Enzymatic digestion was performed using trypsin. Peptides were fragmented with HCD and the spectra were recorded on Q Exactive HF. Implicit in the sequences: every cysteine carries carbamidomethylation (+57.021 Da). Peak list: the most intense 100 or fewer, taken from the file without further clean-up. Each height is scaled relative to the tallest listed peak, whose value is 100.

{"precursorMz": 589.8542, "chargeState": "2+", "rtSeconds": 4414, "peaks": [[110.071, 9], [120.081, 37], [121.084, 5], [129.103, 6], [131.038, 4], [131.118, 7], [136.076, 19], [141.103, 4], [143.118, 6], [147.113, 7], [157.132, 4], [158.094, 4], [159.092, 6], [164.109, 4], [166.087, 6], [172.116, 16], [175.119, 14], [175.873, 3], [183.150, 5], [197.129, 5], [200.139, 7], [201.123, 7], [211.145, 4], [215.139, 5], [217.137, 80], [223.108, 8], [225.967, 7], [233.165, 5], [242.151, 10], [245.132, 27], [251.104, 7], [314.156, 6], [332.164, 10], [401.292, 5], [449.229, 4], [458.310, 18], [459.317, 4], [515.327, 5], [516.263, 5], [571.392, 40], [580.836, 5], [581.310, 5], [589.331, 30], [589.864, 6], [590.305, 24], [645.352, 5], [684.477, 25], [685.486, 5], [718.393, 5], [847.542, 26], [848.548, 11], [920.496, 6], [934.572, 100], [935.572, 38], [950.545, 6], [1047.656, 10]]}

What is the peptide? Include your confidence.
MLSYIIGLIR
Estimated confidence: high, 99%

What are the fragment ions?
| m/z | ion |
|---|---|
| 934.572 | y8 |
| 217.137 | a2 |
| 571.392 | y5 |
| 935.572 | y8 isotope |
| 245.132 | b2 |
| 847.542 | y7 |
| 684.477 | y6 |
| 136.076 | immonium Y |
| 458.310 | y4 |
| 175.119 | y1 |
| 848.548 | y7 isotope |
| 332.164 | b3 |
| 1047.656 | y9 |
| 223.108 | internal SY-CO |
| 201.123 | internal LS |
| 251.104 | internal SY |
| 314.156 | b3-H2O |
| 685.486 | y6 isotope |
| 515.327 | y9-H2O 2+ |
| 401.292 | y3 |
| 459.317 | y4 isotope |
| 158.094 | y1-NH3 |